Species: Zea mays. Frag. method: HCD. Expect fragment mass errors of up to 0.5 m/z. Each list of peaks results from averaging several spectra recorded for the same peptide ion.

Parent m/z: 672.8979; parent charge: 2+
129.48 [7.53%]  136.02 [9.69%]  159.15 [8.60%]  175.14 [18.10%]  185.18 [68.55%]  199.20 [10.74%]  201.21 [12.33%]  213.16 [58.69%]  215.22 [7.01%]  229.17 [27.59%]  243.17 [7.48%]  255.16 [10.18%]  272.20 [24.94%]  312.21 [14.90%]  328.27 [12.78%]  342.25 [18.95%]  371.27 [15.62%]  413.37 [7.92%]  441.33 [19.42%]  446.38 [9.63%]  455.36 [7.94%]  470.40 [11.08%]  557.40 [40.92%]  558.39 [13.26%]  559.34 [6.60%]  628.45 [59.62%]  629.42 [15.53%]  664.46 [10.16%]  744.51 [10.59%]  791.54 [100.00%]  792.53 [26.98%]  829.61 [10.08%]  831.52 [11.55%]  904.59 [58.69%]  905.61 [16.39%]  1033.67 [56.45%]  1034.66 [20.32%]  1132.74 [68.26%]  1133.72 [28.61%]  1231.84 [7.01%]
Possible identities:
- IVVELYASVVPR - 99%
Chemical formula: C63H105N15O17; Bond coverage: 11 of 11; Order not shown by the fragments: none
Peak annotations: 136.02 immonium Y, 175.14 y1, 185.18 a2, 213.16 b2, 255.16 y2-NH3, 272.20 y2, 312.21 b3, 371.27 y3, 413.37 a4, 441.33 b4, 470.40 y4, 557.40 y5, 558.39 y5 M+1, 628.45 y6, 629.42 y6 M+1, 791.54 y7, 792.53 y7 M+1, 904.59 y8, 905.61 y8 M+1, 1033.67 y9, 1034.66 y9 M+1, 1132.74 y10, 1133.72 y10 M+1, 1231.84 y11